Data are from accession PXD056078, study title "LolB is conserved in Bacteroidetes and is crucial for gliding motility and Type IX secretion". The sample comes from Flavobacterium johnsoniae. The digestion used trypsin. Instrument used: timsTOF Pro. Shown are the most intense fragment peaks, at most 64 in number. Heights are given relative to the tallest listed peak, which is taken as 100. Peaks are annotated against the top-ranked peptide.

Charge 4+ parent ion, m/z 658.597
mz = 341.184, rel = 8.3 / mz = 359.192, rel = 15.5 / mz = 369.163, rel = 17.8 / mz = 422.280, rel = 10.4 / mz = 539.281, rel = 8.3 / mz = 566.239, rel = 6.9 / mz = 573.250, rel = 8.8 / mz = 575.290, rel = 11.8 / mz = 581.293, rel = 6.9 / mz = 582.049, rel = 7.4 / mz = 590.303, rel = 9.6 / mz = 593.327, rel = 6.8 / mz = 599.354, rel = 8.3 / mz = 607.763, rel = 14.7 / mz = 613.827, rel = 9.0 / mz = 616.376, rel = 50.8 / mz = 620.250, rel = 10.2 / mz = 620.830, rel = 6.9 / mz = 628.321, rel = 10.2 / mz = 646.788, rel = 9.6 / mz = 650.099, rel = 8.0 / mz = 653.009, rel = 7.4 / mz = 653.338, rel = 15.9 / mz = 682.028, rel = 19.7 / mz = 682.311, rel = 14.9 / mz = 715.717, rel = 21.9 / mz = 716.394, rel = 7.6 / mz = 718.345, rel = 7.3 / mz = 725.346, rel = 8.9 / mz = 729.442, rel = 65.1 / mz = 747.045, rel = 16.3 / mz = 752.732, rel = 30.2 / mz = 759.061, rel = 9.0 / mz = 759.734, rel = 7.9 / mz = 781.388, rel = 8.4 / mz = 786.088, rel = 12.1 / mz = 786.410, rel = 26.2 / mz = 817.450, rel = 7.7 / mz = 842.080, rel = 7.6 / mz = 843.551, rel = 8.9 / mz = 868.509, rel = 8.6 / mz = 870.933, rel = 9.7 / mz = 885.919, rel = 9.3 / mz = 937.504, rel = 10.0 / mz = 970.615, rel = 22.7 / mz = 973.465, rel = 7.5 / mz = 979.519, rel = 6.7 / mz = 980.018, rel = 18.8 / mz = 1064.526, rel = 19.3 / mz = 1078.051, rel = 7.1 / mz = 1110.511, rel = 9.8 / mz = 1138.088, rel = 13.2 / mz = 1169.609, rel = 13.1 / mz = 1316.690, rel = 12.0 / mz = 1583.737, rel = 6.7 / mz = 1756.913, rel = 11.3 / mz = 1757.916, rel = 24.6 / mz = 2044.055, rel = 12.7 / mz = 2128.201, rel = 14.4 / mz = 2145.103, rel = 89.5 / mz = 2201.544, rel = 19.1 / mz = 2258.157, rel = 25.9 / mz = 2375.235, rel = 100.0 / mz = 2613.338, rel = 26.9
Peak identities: 616.376: y5 | 1756.913: y15 | 653.009: y17+++ +SI | 2044.055: y18 +S | 682.028: y18+++ | 2145.103: y19 +T | 359.192: b4 | 599.354: y5-NH3 | 341.184: b4-H2O | 653.338: y17+++ isotope
What it could be:
#1 SGITQTSSINSHDWFGALINLNKK, fairly confident
Modified residues: none
Molecular formula: C116H183N33O37
Theoretical neutral mass: 2630.3453 Da
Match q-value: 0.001
Measured neutral mass: 2630.359 Da